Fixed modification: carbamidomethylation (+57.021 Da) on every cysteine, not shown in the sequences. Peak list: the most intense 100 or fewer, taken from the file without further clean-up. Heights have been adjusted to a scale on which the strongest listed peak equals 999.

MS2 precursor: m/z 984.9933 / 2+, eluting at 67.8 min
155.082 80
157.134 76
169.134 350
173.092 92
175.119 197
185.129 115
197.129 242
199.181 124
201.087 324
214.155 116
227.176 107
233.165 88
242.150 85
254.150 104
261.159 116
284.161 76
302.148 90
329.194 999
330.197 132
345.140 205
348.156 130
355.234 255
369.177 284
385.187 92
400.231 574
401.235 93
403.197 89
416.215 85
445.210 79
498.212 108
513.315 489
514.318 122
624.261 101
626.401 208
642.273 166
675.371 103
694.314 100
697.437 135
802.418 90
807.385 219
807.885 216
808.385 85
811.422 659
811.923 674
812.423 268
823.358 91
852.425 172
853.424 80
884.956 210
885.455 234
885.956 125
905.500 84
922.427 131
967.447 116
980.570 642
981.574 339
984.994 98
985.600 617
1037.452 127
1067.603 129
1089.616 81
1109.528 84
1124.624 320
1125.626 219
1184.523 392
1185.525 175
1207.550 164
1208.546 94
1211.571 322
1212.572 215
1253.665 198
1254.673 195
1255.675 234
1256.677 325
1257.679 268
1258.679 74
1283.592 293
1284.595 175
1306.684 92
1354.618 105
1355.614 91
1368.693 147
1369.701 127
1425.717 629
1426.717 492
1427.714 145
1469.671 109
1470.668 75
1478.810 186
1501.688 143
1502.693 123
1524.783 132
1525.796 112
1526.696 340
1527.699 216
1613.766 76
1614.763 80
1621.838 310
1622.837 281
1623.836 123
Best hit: EAFPVGDEGSPWAILAPGR
Confidence: 99%
Alternative assignments: none
PTMs: none; Calculated monoisotopic mass: 1967.9741 Da; Precursor error: -1.1 ppm; Share of listed intensity explained: 62%; Source protein: site-specific DNA-methyltransferase (adenine-specific) (GPY51_07700, A0A6L9JLX1); Protein positions: 753-771; Precursor neutral mass: 1967.972 Da; Order not fixed by the main ion series: E1-A2, P11-W12, P17-G18
Fragment annotation:
* 329.194 = y3
* 811.923 = y16++ iso1
* 811.422 = y16++
* 980.570 = y9
* 1425.717 = y14
* 400.231 = y4
* 1426.717 = y14 iso1
* 513.315 = y5
* 169.134 = internal-PV-CO
* 981.574 = y9 iso1
* 1256.677 = y12 iso3
* 201.087 = b2
* 1124.624 = y11
* 1621.838 = y16
* 369.177 = internal-PVGD
* 1622.837 = y16 iso1
* 812.423 = y16++ iso2
* 197.129 = internal-PV
* 1255.675 = y12 iso2
* 885.455 = y17++ iso1
* 1125.626 = y11 iso1
* 884.956 = y17++
* 626.401 = y6
* 1253.665 = y12
* 175.119 = y1
* 1254.673 = y12 iso1
* 1368.693 = y13
* 1427.714 = y14 iso2
* 697.437 = y7
* 330.197 = y3 iso1
* 1524.783 = y15
* 348.156 = b3
* 1067.603 = y10
* 1369.701 = y13 iso1
* 885.956 = y17++ iso2
* 199.181 = internal-IL-CO
* 1623.836 = y16 iso2
* 514.318 = y5 iso1
* 185.129 = internal-AI
* 1525.796 = y15 iso1
* 227.176 = internal-IL
* 254.150 = internal-PVG
* 984.994 = prec++
* 401.235 = y4 iso1
* 173.092 = a2
* 802.418 = y16-H2O++
* 155.082 = internal-PG
* 445.210 = b4
* 157.134 = internal-AI-CO

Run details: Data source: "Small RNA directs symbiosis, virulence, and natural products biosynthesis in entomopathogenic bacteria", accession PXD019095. Taxonomy: Photorhabdus laumondii. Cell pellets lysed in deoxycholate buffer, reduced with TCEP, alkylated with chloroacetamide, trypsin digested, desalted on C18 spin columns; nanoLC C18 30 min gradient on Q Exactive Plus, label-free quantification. Digestion was done with trypsin.